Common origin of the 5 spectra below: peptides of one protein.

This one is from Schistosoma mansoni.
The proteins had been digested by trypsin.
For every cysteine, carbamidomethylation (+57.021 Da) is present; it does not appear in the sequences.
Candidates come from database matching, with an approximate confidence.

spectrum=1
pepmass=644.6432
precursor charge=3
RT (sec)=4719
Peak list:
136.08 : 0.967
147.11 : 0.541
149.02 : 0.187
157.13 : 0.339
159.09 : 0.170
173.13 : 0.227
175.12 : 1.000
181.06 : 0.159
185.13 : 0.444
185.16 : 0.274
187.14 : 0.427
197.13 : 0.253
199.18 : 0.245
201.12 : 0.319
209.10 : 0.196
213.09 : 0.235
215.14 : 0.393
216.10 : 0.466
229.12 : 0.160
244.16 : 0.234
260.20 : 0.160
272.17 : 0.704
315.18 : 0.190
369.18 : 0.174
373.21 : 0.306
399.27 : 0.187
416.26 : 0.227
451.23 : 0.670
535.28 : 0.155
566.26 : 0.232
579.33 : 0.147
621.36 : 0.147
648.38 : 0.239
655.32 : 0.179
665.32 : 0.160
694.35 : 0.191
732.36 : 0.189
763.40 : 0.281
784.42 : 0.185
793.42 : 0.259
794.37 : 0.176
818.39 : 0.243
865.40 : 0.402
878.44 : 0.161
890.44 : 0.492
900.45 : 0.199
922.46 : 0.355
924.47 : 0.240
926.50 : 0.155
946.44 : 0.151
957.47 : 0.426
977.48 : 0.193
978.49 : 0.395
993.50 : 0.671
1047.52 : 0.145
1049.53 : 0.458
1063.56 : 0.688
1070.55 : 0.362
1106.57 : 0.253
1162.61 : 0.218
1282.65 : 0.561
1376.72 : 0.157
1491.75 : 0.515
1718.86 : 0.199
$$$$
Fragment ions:
m/z 175.12: y1
m/z 535.28: y5
m/z 648.38: y6
m/z 763.40: y7
m/z 900.45: y8
m/z 957.47: y9
m/z 1070.55: y10
m/z 1282.65: y12
m/z 216.10: b2
Best candidate: SQLM[+15.9949]SSPDLGHDLSSVSR 0.99

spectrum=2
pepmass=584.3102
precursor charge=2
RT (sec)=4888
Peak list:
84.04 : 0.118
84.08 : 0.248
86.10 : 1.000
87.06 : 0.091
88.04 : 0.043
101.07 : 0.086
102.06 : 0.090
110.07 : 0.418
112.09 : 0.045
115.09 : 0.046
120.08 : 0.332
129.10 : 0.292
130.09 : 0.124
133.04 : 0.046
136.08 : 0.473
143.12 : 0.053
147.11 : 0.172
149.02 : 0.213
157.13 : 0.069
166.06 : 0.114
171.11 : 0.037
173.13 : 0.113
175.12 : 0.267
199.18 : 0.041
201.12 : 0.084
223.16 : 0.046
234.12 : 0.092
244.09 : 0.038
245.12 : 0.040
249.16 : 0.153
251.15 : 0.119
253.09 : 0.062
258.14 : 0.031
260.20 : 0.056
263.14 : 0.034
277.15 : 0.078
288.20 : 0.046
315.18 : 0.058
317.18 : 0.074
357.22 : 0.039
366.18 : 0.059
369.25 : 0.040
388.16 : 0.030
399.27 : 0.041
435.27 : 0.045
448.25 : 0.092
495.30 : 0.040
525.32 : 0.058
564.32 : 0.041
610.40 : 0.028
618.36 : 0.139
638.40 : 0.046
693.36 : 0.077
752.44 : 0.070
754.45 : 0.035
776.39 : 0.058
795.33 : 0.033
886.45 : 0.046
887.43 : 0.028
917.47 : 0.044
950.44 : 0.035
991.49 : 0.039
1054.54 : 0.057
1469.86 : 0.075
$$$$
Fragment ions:
m/z 147.11: y1
m/z 260.20: y2
m/z 917.47: y7
m/z 1054.54: y8
m/z 251.15: b2
m/z 366.18: b3
m/z 129.10: y1-H2O
m/z 130.09: y1-NH3
m/z 223.16: a2
m/z 84.04: immonium E-H2O
m/z 84.08: immonium K-NH3
m/z 86.10: immonium L/I
m/z 87.06: immonium N
m/z 88.04: immonium D
m/z 102.06: immonium E
m/z 110.07: immonium H
Best candidate: IHDLWNELK 0.99

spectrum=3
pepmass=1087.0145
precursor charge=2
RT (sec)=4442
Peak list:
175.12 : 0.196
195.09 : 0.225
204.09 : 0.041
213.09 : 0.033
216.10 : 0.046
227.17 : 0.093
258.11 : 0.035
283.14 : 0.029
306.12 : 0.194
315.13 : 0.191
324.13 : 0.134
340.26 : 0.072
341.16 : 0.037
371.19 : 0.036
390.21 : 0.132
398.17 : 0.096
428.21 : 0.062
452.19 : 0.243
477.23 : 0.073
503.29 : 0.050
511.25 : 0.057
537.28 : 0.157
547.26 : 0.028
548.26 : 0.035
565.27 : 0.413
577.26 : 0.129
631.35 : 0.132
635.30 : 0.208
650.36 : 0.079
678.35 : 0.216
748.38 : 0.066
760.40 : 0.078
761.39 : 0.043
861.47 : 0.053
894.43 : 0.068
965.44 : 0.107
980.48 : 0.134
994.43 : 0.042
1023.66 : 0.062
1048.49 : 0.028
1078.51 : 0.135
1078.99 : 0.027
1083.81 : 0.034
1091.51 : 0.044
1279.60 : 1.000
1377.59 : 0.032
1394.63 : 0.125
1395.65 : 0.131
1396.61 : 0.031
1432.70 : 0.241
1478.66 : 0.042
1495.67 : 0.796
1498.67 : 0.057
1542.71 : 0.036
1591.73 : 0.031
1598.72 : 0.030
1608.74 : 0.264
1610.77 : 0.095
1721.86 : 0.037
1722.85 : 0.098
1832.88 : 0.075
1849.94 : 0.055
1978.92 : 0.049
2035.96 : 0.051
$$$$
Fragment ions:
m/z 175.12: y1
m/z 390.21: y3
m/z 503.29: y4
m/z 631.35: y5
m/z 760.40: y6
m/z 980.48: y8
m/z 1279.60: y11
m/z 1394.63: y12
m/z 1495.67: y13
m/z 1608.74: y14
m/z 1721.86: y15
m/z 1978.92: y17
m/z 2035.96: y18
m/z 195.09: b2
m/z 324.13: b3
m/z 452.19: b4
m/z 565.27: b5
m/z 678.35: b6
m/z 894.43: b8
m/z 1542.71: b14
m/z 1091.51: y9-NH3
m/z 1377.59: y12-NH3
m/z 1478.66: y13-NH3
m/z 1591.73: y14-NH3
m/z 1832.88: y16-NH3
m/z 306.12: b3-H2O
m/z 547.26: b5-H2O
m/z 761.39: b7-H2O
m/z 1396.61: b13-NH3
m/z 537.28: a5
m/z 650.36: a6
m/z 1078.51: prec-NH3++
m/z 216.10: int(SQ)
m/z 227.17: int(LI)
m/z 258.11: int(EQ)
m/z 315.13: int(GEQ)
m/z 371.19: int(EQL)
m/z 428.21: int(GEQL)
Best candidate: HGEQLITDGNQGYEQISQR 0.99

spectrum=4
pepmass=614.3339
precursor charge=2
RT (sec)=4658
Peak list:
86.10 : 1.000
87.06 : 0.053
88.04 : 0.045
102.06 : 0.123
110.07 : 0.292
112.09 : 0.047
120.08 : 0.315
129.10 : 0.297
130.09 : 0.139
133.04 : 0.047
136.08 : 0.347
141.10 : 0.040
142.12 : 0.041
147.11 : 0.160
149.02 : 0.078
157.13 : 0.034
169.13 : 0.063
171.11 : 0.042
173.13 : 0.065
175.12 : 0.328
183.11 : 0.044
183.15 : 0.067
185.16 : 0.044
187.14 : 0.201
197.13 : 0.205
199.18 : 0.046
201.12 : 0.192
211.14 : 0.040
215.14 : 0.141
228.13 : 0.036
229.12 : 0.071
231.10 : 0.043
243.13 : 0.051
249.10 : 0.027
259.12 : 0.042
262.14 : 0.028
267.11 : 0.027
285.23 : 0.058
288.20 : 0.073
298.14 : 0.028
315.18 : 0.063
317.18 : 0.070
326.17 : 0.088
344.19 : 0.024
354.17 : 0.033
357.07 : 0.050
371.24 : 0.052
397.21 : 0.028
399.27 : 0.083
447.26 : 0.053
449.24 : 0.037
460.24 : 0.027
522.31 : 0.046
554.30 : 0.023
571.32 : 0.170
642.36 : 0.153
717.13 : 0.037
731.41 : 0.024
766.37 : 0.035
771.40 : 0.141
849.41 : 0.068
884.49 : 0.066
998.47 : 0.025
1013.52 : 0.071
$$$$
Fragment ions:
m/z 175.12: y1
m/z 571.32: y5
m/z 642.36: y6
m/z 771.40: y7
m/z 884.49: y8
m/z 1013.52: y9
m/z 215.14: b2
m/z 344.19: b3
m/z 554.30: y5-NH3
m/z 197.13: b2-H2O
m/z 326.17: b3-H2O
m/z 187.14: a2
m/z 183.15: int(PL-CO)
m/z 211.14: int(PL)
m/z 231.10: int(TE)
m/z 243.13: int(EL)
m/z 298.14: int(EAP)
m/z 397.21: int(PLAD)
m/z 86.10: immonium L/I
m/z 88.04: immonium D
m/z 102.06: immonium E
m/z 112.09: immonium R-NH3
Best candidate: LTELEAPLADR 0.99

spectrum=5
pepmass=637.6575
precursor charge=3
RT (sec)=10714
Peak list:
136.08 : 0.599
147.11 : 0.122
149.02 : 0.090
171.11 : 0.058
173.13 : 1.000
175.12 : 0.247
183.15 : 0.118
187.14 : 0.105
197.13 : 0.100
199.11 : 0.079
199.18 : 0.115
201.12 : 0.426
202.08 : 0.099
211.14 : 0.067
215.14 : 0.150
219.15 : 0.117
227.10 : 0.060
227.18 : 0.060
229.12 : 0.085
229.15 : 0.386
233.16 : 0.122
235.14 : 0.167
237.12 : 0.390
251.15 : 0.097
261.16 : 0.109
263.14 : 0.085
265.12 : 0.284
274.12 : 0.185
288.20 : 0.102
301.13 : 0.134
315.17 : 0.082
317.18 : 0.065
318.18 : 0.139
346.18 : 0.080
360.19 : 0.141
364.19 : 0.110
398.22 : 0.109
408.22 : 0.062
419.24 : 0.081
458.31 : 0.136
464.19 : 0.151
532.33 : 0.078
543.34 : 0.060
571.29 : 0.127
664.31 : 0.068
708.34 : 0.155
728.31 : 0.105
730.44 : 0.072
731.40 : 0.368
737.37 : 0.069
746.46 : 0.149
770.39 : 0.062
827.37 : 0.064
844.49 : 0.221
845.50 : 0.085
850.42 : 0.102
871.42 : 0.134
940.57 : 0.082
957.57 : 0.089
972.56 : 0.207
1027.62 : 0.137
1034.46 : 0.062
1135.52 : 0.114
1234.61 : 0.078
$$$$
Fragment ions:
m/z 147.11: y1
m/z 261.16: y2
m/z 408.22: y3
m/z 571.29: y4
m/z 708.34: y5
m/z 871.42: y6
m/z 1034.46: y7
m/z 1135.52: y8
m/z 1234.61: y9
m/z 201.12: b2
m/z 173.13: a2
m/z 346.18: int(TYV-H2O)
m/z 364.19: int(TYV)
m/z 464.19: int(YYH)
m/z 136.08: immonium Y
Best candidate: SIITYVVTYYHYFNK 0.90

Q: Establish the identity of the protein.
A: Spectrin beta chain (A0A3Q0KNV9).